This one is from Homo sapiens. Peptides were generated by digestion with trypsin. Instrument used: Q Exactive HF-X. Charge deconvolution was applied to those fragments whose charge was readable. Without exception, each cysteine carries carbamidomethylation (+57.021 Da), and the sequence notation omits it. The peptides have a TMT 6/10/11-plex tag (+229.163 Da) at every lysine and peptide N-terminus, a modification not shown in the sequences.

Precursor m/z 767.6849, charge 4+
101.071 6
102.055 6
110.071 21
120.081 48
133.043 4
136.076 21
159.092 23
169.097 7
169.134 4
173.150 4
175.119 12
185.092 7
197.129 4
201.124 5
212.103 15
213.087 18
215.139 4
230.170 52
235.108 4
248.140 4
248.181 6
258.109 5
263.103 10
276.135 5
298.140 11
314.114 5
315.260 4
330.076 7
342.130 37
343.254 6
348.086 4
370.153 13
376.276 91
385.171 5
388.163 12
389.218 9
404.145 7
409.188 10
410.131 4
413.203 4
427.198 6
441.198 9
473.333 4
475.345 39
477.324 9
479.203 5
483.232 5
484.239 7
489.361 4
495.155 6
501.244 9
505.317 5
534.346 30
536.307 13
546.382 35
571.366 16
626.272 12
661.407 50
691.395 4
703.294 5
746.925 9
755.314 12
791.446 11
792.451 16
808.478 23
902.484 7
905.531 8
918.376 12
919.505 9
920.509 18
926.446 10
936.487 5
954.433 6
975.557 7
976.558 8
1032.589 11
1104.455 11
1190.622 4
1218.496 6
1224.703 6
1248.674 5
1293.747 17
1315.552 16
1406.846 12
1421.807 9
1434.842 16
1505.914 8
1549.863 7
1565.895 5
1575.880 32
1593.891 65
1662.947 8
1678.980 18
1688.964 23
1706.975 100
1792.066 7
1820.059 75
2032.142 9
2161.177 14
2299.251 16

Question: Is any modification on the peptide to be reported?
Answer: Nope.

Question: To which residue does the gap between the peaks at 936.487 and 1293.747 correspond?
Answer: Between the peaks lies a gap of 357.260, matching lysine (K) with a TMT 6/10/11-plex tag, for which the residue mass is 357.258.

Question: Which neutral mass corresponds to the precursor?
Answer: It is 3066.710 Da, since (m/z − 1.00728) × 4 gives that value.

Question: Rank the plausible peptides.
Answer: ILDYSDKQATLIPDEVFDAVK - high, 99%

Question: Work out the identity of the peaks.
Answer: 376.28: y1, 475.35: y2, 546.38: y3, 661.41: y4, 808.48: y5, 1248.67: y9, 1575.88: y12, 343.25: b1, 571.37: b3, 936.49: b6, 1293.75: b7, 1421.81: b8, 746.93: b9^2, 1593.89: b10, 1706.98: b11, 1820.06: b12, 2032.14: b14, 2161.18: b15, 791.45: y5-NH3, 1688.96: b11-H2O, 315.26: a1, 1565.90: a10, 1678.98: a11, 1792.07: a12, 185.09: int(PD-CO), 197.13: int(TL-H2O), 213.09: int(PD), 215.14: int(TL), 235.11: int(FD-CO), 263.10: int(FD), 342.13: int(PDE), 441.20: int(PDEV), 703.29: int(PDEVFD), 101.07: imm Q, 102.06: imm E, 120.08: imm F, 136.08: imm Y, 230.17: whole tag

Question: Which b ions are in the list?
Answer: b1, b3, b6, b7, b8, b9, b10, b11, b12, b14 and b15.

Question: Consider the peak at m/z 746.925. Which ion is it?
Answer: mz=746.925; ion=b9^2; description=the first 9 residues (ILDYSDKQA), charge 2+

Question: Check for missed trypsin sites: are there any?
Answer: The missed-cleavage count is 1, with no cut after K7.

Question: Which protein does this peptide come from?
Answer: Leucine-rich repeat-containing protein 40 (LRRC40, Q9H9A6), residues 403 to 423.